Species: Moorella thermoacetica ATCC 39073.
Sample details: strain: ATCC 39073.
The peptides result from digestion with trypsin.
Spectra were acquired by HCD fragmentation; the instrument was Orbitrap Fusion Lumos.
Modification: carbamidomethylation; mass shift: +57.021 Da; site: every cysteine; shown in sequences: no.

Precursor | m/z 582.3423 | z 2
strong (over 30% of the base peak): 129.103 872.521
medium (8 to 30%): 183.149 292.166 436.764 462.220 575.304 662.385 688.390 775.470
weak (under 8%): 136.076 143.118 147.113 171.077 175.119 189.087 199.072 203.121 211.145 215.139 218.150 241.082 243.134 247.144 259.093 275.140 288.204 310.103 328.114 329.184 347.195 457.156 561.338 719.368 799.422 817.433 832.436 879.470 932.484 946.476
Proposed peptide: YKPITTLATR
How sure: almost certain, 99%
Alternatives: -
Mods: none
Molecular formula: C53H90N14O15
Theoretical neutral mass: 1162.6710 Da
Mass error: -0.8 ppm
Explained intensity: 48%
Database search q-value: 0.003
Cleavage: one end was not made by the enzyme
Order not shown by the fragments: Y1-K2, T6-T9
Peak annotations:
175.12 → y1
561.34 → y5
662.39 → y6
775.47 → y7
872.52 → y8
436.76 → y8²⁺
292.17 → b2
275.14 → b2-NH3
183.15 → internal PI-CO
211.15 → internal PI
215.14 → internal IT
136.08 → Y immonium